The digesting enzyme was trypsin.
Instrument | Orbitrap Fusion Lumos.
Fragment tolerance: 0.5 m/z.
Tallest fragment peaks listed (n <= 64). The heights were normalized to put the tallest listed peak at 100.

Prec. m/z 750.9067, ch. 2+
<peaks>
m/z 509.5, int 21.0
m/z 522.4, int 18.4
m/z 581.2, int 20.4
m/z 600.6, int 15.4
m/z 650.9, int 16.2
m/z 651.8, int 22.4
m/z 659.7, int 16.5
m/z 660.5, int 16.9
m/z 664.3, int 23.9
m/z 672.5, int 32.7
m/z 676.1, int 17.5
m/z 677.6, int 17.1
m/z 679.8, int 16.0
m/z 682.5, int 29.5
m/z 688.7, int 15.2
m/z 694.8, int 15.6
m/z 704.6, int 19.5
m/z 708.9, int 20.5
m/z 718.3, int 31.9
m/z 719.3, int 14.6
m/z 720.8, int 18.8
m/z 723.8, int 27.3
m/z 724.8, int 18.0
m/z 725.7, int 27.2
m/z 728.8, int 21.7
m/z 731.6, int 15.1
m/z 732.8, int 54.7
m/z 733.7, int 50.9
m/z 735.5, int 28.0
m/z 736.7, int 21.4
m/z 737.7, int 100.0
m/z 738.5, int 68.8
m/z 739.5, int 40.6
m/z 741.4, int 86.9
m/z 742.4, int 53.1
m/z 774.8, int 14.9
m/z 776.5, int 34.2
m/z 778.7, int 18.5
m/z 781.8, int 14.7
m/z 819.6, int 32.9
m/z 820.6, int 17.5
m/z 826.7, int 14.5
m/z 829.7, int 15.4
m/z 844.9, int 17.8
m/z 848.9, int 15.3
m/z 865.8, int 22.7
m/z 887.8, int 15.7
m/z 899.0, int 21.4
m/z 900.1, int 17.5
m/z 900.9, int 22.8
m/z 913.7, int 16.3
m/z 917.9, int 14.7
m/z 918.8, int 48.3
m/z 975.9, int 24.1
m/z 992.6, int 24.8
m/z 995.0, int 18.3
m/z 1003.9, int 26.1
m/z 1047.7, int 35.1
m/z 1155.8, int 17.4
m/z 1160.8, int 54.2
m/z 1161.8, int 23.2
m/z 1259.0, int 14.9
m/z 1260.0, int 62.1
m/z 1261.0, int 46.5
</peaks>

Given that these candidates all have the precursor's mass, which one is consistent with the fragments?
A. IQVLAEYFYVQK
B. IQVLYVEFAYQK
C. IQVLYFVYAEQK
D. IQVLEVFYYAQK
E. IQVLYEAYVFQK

IQVLEVFYYAQK, option D.

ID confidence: almost certain
Assignments: 509.5 -> y4+; 672.5 -> y5+ +Y; 819.6 -> y6+ +F; 918.8 -> y7+ +V; 1047.7 -> y8+ +E; 1160.8 -> y9+ +L; 581.2 -> y9++; 1260.0 -> y10+ +V; 694.8 -> y11++ +Q; 682.5 -> b6+; 829.7 -> b7+ +F; 992.6 -> b8+ +Y; 1155.8 -> b9+ +Y; 820.6 -> y6+ iso1; 1161.8 -> y9+ iso1; 1261.0 -> y10+ iso1